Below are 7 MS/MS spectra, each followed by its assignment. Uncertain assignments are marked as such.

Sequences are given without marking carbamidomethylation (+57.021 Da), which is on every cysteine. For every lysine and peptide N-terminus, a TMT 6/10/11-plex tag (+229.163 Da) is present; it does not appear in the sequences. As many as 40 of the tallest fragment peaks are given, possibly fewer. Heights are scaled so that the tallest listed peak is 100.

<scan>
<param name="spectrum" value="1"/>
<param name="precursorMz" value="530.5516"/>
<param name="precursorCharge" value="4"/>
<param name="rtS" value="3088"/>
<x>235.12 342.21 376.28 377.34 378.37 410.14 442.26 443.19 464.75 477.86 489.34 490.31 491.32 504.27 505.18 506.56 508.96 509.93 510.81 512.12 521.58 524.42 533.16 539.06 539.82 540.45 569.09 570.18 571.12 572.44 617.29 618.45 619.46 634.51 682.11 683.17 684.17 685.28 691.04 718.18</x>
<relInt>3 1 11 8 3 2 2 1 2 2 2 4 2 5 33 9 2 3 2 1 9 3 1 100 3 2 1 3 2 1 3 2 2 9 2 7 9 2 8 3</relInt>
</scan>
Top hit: not identified
Measured neutral mass: 2118.177 Da

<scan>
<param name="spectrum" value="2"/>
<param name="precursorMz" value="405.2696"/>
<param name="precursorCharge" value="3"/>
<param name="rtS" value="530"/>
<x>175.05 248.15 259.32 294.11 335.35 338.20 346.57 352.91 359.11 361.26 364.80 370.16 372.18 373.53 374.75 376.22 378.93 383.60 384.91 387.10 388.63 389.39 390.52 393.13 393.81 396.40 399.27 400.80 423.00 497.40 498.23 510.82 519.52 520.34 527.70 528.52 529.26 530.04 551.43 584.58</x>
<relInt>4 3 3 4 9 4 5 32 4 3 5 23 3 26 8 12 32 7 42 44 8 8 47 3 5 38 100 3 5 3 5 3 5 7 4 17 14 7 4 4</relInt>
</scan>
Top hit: unidentified
Measured neutral mass: 1212.787 Da

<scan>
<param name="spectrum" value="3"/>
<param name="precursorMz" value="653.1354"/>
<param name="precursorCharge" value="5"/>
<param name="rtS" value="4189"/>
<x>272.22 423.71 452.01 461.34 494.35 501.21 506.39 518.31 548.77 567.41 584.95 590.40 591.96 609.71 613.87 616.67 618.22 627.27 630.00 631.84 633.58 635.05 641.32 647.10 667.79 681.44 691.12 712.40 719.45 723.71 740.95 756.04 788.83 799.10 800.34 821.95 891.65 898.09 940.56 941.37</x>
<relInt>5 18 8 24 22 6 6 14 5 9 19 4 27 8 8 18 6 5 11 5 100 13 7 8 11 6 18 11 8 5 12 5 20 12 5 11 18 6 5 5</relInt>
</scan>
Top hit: AKTDHGAEIVYKS(ph)PVVSGDTS(ph)PR 0.60; alternatively AKTDHGAEIVYKS(ph)PVVSGDT(ph)SPR 0.05; alternatively AKTDHGAEIVYKS(ph)PVVS(ph)GDTSPR 0.05; alternatively something else 0.30
The doubt is over which residue is modified.
Measured neutral mass: 3260.641 Da
Fragment annotation, assuming the first:
272.22 y2
712.40 y6
799.10 y7
891.65 y13^2+
506.39 b5^2+
635.05 b8^2+
740.95 b10^2+
667.79 b12^3+
788.83 b15^3+
821.95 b16^3+
633.58 precursor-H3PO4^5+

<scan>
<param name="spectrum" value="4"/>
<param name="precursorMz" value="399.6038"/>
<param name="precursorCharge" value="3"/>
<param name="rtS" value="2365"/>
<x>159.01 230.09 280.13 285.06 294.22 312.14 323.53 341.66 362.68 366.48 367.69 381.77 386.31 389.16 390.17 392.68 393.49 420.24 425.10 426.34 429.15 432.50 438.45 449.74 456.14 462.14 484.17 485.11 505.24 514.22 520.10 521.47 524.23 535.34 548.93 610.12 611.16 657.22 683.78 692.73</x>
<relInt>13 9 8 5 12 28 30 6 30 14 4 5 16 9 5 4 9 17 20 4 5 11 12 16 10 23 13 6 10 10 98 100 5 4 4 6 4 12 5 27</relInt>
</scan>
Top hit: unassigned
Measured neutral mass: 1195.790 Da

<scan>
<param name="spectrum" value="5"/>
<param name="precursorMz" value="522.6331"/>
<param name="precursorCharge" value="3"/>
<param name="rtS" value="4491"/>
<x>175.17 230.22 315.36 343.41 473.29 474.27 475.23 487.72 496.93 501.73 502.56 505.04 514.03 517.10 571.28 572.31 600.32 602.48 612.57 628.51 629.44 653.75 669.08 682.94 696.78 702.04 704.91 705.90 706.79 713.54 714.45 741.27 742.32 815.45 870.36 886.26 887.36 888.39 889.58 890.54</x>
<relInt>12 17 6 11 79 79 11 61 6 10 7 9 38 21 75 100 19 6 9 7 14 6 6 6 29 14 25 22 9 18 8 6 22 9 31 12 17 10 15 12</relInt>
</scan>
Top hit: no confident match
Measured neutral mass: 1564.877 Da

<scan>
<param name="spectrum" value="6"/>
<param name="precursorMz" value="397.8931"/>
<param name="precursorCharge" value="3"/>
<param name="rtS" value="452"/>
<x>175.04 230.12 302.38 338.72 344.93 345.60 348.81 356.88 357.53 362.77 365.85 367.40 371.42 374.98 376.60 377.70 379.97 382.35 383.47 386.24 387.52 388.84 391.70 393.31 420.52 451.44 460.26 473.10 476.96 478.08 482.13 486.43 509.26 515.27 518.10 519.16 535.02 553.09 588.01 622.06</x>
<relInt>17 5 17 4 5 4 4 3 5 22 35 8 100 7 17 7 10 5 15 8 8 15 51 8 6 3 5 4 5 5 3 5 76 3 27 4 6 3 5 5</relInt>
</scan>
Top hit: RLASGSTDR 0.80; alternatively something else 0.20
Measured neutral mass: 1190.657 Da
Fragment annotation:
175.04 y1
478.08 y4
386.24 b1
509.26 b8^2+
518.10 y5-NH3
391.70 precursor-H2O^3+
519.16 y5-NH3 iso1

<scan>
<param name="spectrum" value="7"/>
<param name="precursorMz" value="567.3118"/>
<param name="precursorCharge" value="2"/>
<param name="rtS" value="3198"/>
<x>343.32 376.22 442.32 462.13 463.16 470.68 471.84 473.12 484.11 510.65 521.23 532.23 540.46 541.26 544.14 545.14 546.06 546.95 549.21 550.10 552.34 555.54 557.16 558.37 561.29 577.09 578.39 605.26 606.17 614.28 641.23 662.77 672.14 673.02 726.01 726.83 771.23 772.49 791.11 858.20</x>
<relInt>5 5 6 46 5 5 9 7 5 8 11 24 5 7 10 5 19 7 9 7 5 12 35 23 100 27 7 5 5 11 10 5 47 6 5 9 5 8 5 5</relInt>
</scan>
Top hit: LVDDWTR 0.60; alternatively something else 0.40
Measured neutral mass: 1132.609 Da
Fragment annotation:
462.13 y3
577.09 y4
557.16 b3
672.14 b4
858.20 b5
463.16 y3 iso1
673.02 b4 iso1

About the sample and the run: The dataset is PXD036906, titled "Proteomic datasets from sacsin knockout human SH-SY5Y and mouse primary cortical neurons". The material is from Mus musculus. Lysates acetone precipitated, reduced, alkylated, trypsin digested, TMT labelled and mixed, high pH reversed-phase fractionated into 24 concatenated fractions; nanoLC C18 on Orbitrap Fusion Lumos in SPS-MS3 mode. Digestion enzyme: trypsin. The fragmentation method was CID. MS2 resolution: low (0.5 m/z tolerance).